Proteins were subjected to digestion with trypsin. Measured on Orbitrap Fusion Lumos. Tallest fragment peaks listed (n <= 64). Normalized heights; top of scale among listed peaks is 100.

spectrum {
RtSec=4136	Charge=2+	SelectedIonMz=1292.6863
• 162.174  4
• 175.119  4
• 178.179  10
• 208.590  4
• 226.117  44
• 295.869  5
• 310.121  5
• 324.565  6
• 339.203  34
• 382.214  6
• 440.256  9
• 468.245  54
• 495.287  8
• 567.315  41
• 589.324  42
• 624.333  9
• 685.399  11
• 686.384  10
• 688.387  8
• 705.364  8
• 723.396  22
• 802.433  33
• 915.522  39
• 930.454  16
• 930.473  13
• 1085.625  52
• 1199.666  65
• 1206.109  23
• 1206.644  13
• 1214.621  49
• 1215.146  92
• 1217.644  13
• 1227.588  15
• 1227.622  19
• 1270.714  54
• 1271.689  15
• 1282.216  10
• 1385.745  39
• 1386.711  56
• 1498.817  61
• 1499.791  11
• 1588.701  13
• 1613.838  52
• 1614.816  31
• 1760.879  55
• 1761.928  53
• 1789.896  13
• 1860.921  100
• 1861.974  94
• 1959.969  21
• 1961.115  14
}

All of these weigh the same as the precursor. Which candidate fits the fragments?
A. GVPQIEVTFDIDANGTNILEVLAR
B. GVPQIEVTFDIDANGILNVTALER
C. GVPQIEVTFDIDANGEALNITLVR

Result: B, GVPQIEVTFDIDANGILNVTALER.

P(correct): 99%
Assignments:
m/z 175.119: y1
m/z 589.324: y5
m/z 688.387: y6
m/z 802.433: y7
m/z 915.522: y8
m/z 1085.625: y10
m/z 1199.666: y11
m/z 1270.714: y12
m/z 1385.745: y13
m/z 1498.817: y14
m/z 1613.838: y15
m/z 1760.879: y16
m/z 1861.974: y17
m/z 1214.621: y22 2+
m/z 382.214: b4
m/z 495.287: b5
m/z 624.333: b6
m/z 723.396: b7
m/z 1206.109: y22-NH3 2+
m/z 226.117: PQ internal
m/z 339.203: PQI internal
m/z 468.245: PQIE internal
m/z 567.315: PQIEV internal